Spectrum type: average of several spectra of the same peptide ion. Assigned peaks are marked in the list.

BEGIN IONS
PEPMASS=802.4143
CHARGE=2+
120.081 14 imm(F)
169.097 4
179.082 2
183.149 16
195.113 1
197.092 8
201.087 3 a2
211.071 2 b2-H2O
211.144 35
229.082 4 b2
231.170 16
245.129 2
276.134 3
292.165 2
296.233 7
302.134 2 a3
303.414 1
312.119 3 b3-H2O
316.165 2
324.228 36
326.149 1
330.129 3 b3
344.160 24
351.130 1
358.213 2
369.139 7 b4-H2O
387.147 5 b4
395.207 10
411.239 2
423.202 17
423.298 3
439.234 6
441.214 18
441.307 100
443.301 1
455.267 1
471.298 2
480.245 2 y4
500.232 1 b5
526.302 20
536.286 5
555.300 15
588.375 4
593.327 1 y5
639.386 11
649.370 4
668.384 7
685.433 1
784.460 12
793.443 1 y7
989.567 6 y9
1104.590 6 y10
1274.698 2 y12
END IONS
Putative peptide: [Acetyl]-DATGIDPVSLIAFDK, probability 90%
Share of listed intensity explained: 13%; Bonds covered: 8 of 14; Organism: Escherichia coli

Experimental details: organism=Escherichia coli. Spectra were acquired by HCD fragmentation.